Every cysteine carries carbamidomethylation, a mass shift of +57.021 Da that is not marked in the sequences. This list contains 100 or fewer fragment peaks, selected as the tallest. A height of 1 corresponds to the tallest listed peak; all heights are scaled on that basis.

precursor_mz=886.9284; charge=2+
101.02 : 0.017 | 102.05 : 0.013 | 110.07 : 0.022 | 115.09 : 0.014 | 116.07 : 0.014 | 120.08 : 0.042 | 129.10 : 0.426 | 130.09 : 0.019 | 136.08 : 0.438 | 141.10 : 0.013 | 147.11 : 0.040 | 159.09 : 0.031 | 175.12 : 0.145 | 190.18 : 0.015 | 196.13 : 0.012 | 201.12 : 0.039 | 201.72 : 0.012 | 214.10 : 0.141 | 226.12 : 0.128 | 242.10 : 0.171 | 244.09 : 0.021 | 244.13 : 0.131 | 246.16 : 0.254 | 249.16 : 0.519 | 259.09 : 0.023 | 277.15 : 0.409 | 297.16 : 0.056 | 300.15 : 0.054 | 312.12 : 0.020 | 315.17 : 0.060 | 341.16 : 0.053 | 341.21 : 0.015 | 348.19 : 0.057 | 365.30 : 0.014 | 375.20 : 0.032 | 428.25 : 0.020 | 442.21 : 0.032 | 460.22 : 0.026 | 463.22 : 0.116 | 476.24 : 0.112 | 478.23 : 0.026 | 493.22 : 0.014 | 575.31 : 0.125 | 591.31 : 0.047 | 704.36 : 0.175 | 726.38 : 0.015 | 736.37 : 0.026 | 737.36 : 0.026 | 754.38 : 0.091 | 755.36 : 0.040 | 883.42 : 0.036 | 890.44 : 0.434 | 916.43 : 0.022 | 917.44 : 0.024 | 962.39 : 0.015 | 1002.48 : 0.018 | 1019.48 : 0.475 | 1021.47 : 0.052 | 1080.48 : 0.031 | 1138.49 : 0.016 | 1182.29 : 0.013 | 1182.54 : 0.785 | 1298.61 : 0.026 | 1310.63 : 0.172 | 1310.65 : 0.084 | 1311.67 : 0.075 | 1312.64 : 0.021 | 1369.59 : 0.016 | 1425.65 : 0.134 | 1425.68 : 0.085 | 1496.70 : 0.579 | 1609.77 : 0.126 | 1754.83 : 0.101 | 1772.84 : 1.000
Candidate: YLADKYEWEVTEAR
Chance of being right: 99%
Mods: none; Protein: Elongation factor 2b (eef2b, Q6P3J5); Protein positions: 634-647; Species: Danio rerio; Precursor neutral mass: 1771.842 Da; Residues whose order the peaks leave open: none
Peaks accounted for:
ion	m/z
prec	1772.84
y9	1182.54
y12	1496.70
a2	249.16
y8	1019.48
imm. Y	136.08
y7	890.44
b2	277.15
y2	246.16
y6	704.36
y10	1310.63
y1	175.12
y11	1425.65
int(DK)	244.13
y13	1609.77
y5	575.31
b4	463.22
y4	476.24
b6	754.38
int(ADK)	315.17
b3	348.19
int(LAD)	300.15
b5	591.31
int(VT)	201.12
b7	883.42
y3	375.20
b7^2+	442.21
imm. W	159.09
b6-NH3	737.36
int(ADKY)	478.23
b6-H2O	736.37
int(LADK)	428.25
a6	726.38
imm. E	102.05

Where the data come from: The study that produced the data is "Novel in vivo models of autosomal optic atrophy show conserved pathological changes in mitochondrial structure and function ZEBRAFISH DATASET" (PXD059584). Organism of origin: Danio rerio. Sample conditions: material: larval heads. Digest: trypsin. The instrument was Q Exactive. Note that fragments of known charge are reported as if singly charged.